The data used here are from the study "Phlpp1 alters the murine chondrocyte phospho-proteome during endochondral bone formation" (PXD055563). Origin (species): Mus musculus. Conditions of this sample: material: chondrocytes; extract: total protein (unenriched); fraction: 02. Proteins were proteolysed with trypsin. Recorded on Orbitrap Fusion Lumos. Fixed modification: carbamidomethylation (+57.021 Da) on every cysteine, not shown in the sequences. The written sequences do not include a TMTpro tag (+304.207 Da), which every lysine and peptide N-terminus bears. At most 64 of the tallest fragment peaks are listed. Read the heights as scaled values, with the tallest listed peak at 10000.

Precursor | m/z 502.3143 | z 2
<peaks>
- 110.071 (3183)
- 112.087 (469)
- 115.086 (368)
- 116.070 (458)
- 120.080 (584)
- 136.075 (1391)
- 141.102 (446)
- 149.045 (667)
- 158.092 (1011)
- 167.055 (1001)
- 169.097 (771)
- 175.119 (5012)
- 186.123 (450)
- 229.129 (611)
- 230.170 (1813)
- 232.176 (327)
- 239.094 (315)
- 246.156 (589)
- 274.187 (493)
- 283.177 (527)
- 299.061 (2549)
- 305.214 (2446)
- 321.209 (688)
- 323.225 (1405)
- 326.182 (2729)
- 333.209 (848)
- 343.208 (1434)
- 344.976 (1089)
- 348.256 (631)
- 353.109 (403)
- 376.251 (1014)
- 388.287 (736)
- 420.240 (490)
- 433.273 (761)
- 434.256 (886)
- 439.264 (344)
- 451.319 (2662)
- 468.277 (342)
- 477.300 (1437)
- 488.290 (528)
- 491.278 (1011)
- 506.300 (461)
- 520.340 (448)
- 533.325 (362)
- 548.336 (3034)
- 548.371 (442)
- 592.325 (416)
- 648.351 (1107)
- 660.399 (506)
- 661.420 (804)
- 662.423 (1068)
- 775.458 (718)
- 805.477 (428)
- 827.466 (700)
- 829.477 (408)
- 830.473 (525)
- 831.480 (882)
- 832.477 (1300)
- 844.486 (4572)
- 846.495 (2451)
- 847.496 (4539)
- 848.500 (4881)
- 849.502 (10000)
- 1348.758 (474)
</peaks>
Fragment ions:
m/z 175.119: y1 +R
m/z 246.156: y2 +A
m/z 343.208: y3 +P
m/z 376.251: b1 +A
m/z 477.300: b2 +T
m/z 548.336: b3 +A
m/z 661.420: b4 +L
m/z 158.092: y1-NH3
m/z 229.129: y2-NH3
m/z 326.182: y3-NH3
m/z 439.264: y4-NH3
m/z 348.256: a1
m/z 520.340: a3
m/z 112.087: immonium R-NH3
m/z 305.214: tag ion
Best hit: ATALPAR (98%)
Calculated mass: 1002.6147 Da
Precursor error: -0.6 ppm
Share of listed intensity explained: 26%
Bond coverage: 6 of 6
Protein: Pre-mRNA-splicing factor SYF1 (Xab2, Q9DCD2)
Residues: 459-465
Measured neutral mass: 1002.614 Da